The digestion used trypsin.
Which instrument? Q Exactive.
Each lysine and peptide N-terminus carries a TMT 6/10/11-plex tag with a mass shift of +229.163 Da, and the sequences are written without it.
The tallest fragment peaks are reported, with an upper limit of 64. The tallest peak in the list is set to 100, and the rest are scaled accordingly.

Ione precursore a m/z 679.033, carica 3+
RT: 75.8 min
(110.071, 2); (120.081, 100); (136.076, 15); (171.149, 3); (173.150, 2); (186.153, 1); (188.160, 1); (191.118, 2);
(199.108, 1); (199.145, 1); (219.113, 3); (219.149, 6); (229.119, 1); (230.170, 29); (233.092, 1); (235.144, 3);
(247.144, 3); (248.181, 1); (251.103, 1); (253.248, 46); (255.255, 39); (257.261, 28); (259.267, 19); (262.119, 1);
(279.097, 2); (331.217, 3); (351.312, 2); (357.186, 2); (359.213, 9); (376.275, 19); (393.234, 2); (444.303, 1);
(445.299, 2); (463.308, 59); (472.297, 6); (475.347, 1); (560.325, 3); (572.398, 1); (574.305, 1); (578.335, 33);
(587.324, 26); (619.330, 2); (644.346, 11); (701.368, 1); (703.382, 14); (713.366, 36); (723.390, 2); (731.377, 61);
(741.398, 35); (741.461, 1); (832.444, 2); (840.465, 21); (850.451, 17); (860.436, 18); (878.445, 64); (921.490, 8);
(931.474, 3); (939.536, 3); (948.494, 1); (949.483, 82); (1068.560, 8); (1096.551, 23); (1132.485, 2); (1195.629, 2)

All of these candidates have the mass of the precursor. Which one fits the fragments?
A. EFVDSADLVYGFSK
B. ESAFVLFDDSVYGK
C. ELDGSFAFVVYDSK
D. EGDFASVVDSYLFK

Answer: C
Matched b and y ion counts: 4 for A, 2 for B, 15 for C and 2 for D.

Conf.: near certain
Annotation: 120.08 = imm. F; 136.08 = imm. Y; 171.15 = internal-VV-CO; 191.12 = internal-FA-CO; 199.15 = internal-VV; 219.11 = internal-FA; 219.15 = internal-FV-CO; 229.12 = internal-LD; 230.17 = whole tag; 247.14 = internal-FV; 251.10 = internal-YD-CO; 279.10 = internal-YD; 331.22 = a1; 359.21 = b1; 376.28 = y1; 444.30 = a2; 445.30 = y2-H2O; 463.31 = y2; 472.30 = b2; 560.33 = y3-H2O; 578.34 = y3; 587.32 = b3; 644.35 = b4; 703.38 = a5; 713.37 = b5-H2O; 723.39 = y4-H2O; 731.38 = b5; 741.40 = y4; 840.47 = y5; 850.45 = a6; 860.44 = b6-H2O; 878.45 = b6; 921.49 = a7; 931.47 = b7-H2O; 939.54 = y6; 949.48 = b7; 1068.56 = a8; 1096.55 = b8; 1195.63 = b9